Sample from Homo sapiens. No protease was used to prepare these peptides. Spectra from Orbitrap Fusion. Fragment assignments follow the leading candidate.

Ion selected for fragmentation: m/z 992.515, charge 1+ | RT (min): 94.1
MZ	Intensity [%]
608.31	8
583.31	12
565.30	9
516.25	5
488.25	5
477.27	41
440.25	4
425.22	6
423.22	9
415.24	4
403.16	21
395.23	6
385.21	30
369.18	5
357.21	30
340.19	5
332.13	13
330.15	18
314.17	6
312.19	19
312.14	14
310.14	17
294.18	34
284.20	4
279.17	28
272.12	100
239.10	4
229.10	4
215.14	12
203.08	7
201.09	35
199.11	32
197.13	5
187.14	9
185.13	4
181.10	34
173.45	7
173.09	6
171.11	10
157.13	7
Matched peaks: 279.17 is y2 +IF, 477.27 is y4 +PT, 608.31 is y5 +M, 201.09 is b2 +AE, 272.12 is b3 +A, 385.21 is b4 +I, 516.25 is b5 +M, 173.09 is a2, 357.21 is a4, 488.25 is a5, 157.13 is int AI-CO, 171.11 is int PT-CO, 181.10 is int PT-H2O, 185.13 is int AI, 187.14 is int TI-CO, 197.13 is int TI-H2O, 199.11 is int PT, 215.14 is int TI, 229.10 is int MP, 294.18 is int PTI-H2O, 312.14 is int MPT-H2O, 312.19 is int PTI, 314.17 is int EAI, 330.15 is int MPT
Leading candidate: AEAIMPTIF
Chance of being right: 99%
Next best: none in contention
Mods: none
Chemical formula: C46H73N9O13S
Matched intensity: 79%
Backbone bonds with an ion: 5 of 8
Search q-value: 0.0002
Measured neutral mass: 991.508 Da
Order taken from the database: A1-E2, P6-T7, I8-F9